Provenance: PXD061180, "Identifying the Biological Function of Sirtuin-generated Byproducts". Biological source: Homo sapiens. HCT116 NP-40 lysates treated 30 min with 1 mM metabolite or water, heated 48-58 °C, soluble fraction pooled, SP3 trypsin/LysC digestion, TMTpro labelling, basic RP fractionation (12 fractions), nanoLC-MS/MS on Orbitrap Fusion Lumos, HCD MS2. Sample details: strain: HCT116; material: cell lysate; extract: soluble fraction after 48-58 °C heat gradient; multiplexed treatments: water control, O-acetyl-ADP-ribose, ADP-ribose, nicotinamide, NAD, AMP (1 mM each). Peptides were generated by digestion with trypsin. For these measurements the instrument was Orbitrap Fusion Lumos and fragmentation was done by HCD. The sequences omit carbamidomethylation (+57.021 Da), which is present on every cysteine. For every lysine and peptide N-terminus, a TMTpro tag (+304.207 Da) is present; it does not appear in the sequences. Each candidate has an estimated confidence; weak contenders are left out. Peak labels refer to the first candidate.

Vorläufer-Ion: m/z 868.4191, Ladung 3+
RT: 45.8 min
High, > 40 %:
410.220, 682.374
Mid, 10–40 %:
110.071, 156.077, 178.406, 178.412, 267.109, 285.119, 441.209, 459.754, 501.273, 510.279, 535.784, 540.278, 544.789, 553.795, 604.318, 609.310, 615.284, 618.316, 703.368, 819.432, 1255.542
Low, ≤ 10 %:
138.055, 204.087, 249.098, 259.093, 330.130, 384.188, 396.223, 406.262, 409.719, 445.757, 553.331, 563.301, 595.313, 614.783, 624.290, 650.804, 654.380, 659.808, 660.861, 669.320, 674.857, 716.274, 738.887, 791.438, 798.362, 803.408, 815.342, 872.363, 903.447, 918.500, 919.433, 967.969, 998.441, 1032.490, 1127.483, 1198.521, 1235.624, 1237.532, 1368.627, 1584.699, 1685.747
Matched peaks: 110.071 (immonium H) | 156.077 (y1) | 259.093 (int. EE) | 267.109 (y2-18) | 285.119 (y2) | 330.130 (int. AEE) | 384.188 (y3) | 406.262 (b1) | 410.220 (b4^2+) | 441.209 (y4) | 459.754 (b5^2+) | 501.273 (b6-18^2+) | 510.279 (b6^2+) | 540.278 (y5) | 544.789 (b7-18^2+) | 553.331 (b2) | 553.795 (b7^2+) | 609.310 (b8-18^2+) | 618.316 (b8^2+) | 654.380 (a3) | 669.320 (y6) | 674.857 (b9^2+) | 682.374 (b3) | 703.368 (b10^2+) | 738.887 (b11^2+) | 791.438 (a4) | 798.362 (y7) | 803.408 (b12^2+) | 819.432 (b4) | 903.447 (b14^2+) | 918.500 (b5) | 967.969 (b15^2+) | 998.441 (y9) | 1032.490 (b16^2+) | 1127.483 (y10) | 1198.521 (y11) | 1235.624 (b8) | 1237.532 (y12-18) | 1255.542 (y12) | 1368.627 (y13) | 1584.699 (y15) | 1685.747 (y16)
First choice: TFEHVTSEIGAEEAEEVGVEH
Assignment confidence: very high
Also possible: nothing close
Modifications: only the fixed ones; Formula: C106[13C]7H172N26[15N]2O42; Calculated monoisotopic mass: 2602.2359 Da; Mass error: -0.2 ppm; Share of listed intensity explained: 78%; Cleavages seen: 19 of 20; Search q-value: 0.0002; Species: Homo sapiens; Observed mass: 2602.235 Da; Cleavage: one end was not made by the enzyme; Stretches of unproven order: E13-A14